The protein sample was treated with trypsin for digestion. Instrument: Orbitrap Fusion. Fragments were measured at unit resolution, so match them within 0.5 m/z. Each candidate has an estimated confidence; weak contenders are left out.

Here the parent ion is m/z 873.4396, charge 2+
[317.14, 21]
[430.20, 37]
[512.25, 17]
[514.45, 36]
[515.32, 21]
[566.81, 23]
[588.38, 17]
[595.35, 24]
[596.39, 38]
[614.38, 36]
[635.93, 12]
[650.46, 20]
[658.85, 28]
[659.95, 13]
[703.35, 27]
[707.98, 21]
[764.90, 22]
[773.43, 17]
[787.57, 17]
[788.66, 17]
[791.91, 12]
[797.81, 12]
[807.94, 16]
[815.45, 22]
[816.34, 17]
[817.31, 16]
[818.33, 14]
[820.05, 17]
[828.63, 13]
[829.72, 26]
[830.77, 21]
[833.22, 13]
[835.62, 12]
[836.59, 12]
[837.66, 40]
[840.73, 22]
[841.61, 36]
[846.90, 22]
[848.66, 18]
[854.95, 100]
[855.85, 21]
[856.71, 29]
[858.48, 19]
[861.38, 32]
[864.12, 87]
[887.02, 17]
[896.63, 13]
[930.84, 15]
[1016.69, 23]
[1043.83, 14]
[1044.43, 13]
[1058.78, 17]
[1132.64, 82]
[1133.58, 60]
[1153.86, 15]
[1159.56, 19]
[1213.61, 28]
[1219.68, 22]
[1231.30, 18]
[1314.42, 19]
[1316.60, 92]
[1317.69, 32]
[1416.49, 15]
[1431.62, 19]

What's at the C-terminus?
K = lysine.

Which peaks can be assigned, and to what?
588.38 = y5+, 815.45 = y7+, 1132.64 = y10+, 566.81 = y10++, 1219.68 = y11+, 1316.60 = y12+, 658.85 = y12++, 1431.62 = y13+, 773.43 = y14++, 430.20 = b4+, 614.38 = b6+, 864.12 = prec-H2O++, 1133.58 = y10+ isotope, 1317.69 = y12+ isotope

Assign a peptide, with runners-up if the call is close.
ISNDPSPGYNIEQIAK (prob. 99%)

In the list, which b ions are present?
b4 and b6.

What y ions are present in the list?
y5, y7, y10, y11, y12, y13 and y14.

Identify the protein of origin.
Glycoprotease 2 (GCP2, A0A8T2RUF1), residues 170 to 185.